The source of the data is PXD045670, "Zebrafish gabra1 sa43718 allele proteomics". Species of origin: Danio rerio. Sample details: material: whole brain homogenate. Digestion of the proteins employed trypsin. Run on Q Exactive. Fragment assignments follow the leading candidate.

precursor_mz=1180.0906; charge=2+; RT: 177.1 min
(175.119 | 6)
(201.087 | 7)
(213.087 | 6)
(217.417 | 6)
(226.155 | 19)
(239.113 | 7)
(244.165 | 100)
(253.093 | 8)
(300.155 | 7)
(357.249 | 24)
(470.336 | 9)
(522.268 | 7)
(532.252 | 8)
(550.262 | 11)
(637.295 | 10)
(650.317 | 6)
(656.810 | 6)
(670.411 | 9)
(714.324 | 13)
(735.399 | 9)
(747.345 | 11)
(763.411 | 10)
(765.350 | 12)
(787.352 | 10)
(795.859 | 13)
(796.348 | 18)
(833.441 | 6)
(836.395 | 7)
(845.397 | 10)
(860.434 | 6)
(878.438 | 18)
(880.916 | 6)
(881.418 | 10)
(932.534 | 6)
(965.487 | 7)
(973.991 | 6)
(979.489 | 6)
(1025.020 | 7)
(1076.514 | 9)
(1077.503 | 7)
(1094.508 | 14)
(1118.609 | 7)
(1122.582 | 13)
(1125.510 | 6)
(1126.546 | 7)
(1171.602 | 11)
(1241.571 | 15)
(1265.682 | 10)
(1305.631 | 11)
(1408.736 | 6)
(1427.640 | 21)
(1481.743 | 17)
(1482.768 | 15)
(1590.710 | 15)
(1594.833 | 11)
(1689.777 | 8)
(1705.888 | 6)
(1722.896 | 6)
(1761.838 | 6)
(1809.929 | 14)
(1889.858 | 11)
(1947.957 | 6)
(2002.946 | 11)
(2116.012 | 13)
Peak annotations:
- y2, 244.17
- y3, 357.25
- y4, 470.34
- y6, 670.41
- y8, 932.53
- y10, 1118.61
- y11, 1265.68
- y13, 1481.74
- y14, 1594.83
- y15, 1722.90
- y16, 1809.93
- y17 2+, 973.99
- y20 2+, 1122.58
- b2, 213.09
- b5, 550.26
- b6, 637.30
- b7, 765.35
- b8, 878.44
- b10, 1094.51
- b11, 1241.57
- b13, 1427.64
- b13 2+, 714.32
- b14, 1590.71
- b14 2+, 795.86
- b15, 1689.78
- b15 2+, 845.40
- b16 2+, 880.92
- b17, 1889.86
- b18, 2002.95
- b19, 2116.01
- y2-H2O, 226.16
- y15-NH3, 1705.89
- b5-H2O, 532.25
- b7-H2O, 747.35
- b8-H2O, 860.43
- b10-H2O, 1076.51
- b10-NH3, 1077.50
- b14-NH3 2+, 787.35
- b15-H2O 2+, 836.40
- a5, 522.27
- int. AE, 201.09
- int. TH, 239.11
- int. VAE, 300.16
- b16 2+ 13C, 881.42
Plausible peptides:
1. DPVTHSQLSEFGEYVAEILPK (confidence 99%)
Elemental formula: C107H163N25O35
Theoretical neutral mass: 2358.1743 Da
Precursor error: -3.3 ppm
Explained intensity: 77%
Bonds covered: 16 of 20
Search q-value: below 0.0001
Species: Danio rerio
Observed mass: 2358.167 Da